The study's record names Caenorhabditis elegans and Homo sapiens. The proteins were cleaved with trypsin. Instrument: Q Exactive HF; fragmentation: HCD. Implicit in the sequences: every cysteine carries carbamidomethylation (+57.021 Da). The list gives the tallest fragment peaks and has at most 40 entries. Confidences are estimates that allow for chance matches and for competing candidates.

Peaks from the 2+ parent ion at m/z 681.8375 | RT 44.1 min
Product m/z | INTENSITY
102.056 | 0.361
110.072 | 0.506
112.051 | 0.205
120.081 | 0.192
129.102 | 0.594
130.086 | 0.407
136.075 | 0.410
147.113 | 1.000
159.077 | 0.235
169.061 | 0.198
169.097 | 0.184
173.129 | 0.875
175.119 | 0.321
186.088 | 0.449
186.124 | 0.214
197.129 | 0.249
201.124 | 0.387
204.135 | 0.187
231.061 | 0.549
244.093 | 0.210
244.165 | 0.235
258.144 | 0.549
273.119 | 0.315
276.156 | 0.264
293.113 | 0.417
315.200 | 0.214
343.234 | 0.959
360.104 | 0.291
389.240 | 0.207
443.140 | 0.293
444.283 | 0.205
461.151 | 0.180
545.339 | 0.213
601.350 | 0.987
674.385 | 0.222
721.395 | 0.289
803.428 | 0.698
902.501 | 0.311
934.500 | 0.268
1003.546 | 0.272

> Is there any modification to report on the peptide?
Nope.

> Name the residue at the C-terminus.
Lysine, K.

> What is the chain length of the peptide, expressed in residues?
It contains 12 residues.

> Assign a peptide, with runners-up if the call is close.
ANNENVNYTPVK
Conf.: 99%
Also possible: nothing close

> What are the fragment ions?
147.113 (y1) | 343.234 (y3) | 803.428 (y7-NH3) | 129.102 (y1-H2O) | 186.088 (b2) | 136.075 (Imm-Y) | 130.086 (y1-NH3) | 102.056 (Imm-E) | 721.395 (y6) | 934.500 (y8) | 444.283 (y4) | 169.061 (b2-NH3)

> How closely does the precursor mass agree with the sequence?
m/z (calc) = 681.8360; error = +2.1 ppm.

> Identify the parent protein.
Chromo domain-containing protein (cec-8, Q95XW8, Caenorhabditis elegans), residues 39 to 50.

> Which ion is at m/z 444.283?
The peak at m/z 444.283 is assigned to y4, which represents the last 4 residues (TPVK), charge 1+.

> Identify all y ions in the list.
y1, y3, y4, y6 and y8.